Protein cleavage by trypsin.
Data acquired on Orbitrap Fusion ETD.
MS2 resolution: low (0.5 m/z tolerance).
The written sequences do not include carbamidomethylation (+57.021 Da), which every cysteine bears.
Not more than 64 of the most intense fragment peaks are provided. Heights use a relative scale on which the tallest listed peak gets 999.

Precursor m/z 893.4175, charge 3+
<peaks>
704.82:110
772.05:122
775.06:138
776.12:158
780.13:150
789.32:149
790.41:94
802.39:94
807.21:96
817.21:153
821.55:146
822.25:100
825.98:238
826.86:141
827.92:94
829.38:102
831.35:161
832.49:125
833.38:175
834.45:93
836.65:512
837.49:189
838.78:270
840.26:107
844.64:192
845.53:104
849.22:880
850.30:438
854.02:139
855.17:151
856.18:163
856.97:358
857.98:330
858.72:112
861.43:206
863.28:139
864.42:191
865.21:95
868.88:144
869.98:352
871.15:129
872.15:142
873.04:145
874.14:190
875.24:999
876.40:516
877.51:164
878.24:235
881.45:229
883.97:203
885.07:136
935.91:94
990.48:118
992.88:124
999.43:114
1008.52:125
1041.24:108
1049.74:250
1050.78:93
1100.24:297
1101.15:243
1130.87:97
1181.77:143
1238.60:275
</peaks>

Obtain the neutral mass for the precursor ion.
2677.231 Da, i.e. (m/z − 1.00728) × 3.

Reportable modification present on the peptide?
No reportable modification.

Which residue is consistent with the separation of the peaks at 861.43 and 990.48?
The spacing of 129.05 matches glutamate (E), whose residue mass is 129.04.

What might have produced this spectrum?
1. MANYTNLTQGAKEHEEAENITEGK (0.99)

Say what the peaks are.
- 861.43: y_8
- 990.48: y_9
- 821.55: y_15^2+
- 1049.74: y_19^2+
- 1100.24: y_20^2+
- 1181.77: y_21^2+
- 935.91: y_17^2+ or b_17-H2O^2+